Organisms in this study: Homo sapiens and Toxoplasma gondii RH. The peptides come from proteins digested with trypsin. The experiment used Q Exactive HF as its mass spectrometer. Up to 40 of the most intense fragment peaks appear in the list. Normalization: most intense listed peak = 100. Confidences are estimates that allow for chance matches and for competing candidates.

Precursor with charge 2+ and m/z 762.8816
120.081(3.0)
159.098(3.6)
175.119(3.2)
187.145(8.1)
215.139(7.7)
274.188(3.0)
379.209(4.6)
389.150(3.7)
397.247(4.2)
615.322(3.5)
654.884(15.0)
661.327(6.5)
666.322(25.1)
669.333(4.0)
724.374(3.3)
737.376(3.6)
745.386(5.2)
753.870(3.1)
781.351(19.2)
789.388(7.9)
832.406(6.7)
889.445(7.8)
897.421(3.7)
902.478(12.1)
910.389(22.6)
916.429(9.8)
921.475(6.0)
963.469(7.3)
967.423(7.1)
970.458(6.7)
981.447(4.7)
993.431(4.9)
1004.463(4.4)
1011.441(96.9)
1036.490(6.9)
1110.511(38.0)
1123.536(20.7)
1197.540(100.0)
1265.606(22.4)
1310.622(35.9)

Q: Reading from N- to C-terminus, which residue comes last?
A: R, arginine.

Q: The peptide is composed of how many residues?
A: It has 14 residues.

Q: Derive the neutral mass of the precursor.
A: Using (m/z − 1.00728) × 2, the mass is 1523.749 Da.

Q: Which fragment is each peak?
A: {"175.119": "y(1) +R", "379.209": "y(3) +GF", "666.322": "y(6) +SAE", "781.351": "y(7) +D", "910.389": "y(8) +E", "1011.441": "y(9) +T", "1110.511": "y(10) +V", "1197.540": "y(11) +S", "1310.622": "y(12) +L", "215.139": "b(2) +TL", "993.431": "y(9)-H2O", "397.247": "b(4)-H2O", "187.145": "a(2)", "753.870": "precursor-H2O++", "120.081": "immonium F"}

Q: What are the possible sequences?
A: TLLSVTEDSAEGFR (prob. 0.99)

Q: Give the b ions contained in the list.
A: b2.

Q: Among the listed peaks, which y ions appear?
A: y1, y3, y6, y7, y8, y9, y10, y11 and y12.